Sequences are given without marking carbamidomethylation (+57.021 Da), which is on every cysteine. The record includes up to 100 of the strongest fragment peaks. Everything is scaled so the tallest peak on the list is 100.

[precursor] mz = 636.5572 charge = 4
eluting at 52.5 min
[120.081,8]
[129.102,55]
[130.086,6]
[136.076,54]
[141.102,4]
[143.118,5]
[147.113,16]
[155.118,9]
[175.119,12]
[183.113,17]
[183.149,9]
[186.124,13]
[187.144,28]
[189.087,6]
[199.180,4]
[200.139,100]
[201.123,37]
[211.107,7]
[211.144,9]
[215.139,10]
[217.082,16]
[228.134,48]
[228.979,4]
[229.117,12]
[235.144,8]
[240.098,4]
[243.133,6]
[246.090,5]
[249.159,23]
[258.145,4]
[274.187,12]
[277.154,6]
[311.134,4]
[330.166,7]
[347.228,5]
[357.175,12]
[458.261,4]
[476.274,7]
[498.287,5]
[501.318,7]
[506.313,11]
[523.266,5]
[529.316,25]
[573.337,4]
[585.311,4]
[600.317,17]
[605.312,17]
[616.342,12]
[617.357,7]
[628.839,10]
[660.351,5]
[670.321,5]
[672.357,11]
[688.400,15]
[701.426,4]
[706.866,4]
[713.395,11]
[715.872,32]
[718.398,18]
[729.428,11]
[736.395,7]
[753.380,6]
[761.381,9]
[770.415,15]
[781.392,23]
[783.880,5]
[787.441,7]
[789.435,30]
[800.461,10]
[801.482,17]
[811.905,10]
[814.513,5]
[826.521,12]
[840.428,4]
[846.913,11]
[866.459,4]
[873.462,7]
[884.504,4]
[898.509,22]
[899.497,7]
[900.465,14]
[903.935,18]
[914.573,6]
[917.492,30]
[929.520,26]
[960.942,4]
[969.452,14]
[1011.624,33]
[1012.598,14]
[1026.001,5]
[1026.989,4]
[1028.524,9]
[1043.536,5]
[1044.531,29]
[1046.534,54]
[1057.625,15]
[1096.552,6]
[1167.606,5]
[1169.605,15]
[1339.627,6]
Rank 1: IYSELMNMMSSGPSK(+14.02)HYVAEVR
Assignment confidence: 85%
Close rivals: nothing close
Formula: C110H175N29O34S3; Stretches of unproven order: I1-Y2, S3-E4, G12-K15, V18-E20
What each peak is: 136.076 immonium Y; 175.119 y1; 249.159 a2; 274.187 y2; 277.154 b2; 330.166 internal SEL; 573.337 y5; 628.839 y11^2; 672.357 y12^2; 706.866 y13-H2O^2; 715.872 y13^2; 736.395 y6; 781.392 y14^2; 846.913 y15^2; 873.462 y7; 903.935 y16^2; 960.942 y17-NH3^2; 969.452 y17^2; 1026.001 y18^2

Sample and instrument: Conditions of this sample: organism: Metallosphaera javensis and Candidatus Micrarchaeota ARM-1; material: whole cells; treatment: co-culture with symbiont ARM-1. Enzyme: trypsin. MS instrument: Orbitrap Exploris 480 | fragmentation: HCD.